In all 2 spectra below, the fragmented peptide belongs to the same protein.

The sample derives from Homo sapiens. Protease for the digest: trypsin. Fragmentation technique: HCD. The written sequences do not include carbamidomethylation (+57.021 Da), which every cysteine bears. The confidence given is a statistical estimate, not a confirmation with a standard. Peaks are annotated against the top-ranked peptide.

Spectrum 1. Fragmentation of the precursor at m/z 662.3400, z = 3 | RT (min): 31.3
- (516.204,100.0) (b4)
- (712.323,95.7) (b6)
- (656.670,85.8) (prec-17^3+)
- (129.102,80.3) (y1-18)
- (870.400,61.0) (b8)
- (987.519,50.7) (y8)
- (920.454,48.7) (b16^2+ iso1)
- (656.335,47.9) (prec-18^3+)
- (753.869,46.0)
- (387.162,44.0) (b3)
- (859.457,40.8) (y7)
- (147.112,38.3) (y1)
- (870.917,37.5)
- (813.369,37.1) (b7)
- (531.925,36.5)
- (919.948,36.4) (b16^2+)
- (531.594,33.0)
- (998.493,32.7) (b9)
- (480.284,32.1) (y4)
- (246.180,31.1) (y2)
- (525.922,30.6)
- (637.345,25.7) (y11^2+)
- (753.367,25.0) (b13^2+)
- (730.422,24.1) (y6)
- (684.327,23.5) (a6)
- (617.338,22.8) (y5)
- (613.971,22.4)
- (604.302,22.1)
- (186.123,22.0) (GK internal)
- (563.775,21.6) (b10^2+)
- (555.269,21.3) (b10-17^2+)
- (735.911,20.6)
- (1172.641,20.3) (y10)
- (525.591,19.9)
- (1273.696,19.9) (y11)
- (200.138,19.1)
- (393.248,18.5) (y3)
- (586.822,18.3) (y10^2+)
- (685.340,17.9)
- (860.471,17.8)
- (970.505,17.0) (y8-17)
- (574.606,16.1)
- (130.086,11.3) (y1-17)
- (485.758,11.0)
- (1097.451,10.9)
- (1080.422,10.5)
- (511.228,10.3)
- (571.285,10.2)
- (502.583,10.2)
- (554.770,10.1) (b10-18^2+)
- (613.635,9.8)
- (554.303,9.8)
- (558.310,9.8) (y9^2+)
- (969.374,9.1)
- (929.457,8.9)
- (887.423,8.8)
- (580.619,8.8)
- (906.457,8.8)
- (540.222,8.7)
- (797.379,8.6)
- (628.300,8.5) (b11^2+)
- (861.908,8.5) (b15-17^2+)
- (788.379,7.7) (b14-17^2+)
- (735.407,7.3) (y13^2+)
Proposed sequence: RDDEPVTGKQELHSFVK 99%

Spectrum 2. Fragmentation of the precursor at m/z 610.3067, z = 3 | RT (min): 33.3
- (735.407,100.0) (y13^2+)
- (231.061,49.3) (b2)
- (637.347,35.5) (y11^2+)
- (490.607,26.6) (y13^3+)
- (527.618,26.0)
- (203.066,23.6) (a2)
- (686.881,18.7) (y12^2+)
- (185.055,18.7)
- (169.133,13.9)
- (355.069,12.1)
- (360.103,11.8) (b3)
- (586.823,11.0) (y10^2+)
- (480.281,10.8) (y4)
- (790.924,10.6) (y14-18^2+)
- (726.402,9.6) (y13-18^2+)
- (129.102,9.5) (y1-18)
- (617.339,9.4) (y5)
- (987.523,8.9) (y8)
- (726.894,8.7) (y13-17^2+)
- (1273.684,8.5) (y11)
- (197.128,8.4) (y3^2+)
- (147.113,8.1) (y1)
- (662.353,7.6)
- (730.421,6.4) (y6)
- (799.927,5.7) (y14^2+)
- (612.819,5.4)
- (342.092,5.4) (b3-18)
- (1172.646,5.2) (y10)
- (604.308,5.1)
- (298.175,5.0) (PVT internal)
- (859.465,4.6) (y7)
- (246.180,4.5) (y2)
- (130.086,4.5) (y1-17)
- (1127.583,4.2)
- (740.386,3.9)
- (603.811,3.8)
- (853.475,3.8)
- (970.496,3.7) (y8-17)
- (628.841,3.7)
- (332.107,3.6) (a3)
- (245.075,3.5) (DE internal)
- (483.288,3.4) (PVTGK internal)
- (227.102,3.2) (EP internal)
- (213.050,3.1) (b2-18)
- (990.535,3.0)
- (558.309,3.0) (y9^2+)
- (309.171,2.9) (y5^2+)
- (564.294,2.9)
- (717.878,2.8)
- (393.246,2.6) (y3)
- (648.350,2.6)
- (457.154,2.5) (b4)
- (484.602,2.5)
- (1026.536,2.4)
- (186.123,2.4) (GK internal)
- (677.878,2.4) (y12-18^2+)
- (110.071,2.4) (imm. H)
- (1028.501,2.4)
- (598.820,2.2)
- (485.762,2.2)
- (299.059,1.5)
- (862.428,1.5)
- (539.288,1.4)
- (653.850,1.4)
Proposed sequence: DDEPVTGKQELHSFVK 99%

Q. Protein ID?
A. Alpha-protein kinase 1 (ALPK1, Q96QP1).

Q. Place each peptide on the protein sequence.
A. RDDEPVTGKQELHSFVK (340-356), DDEPVTGKQELHSFVK (341-356).

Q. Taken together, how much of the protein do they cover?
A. Sequence coverage: 17/1244 residues, 1%.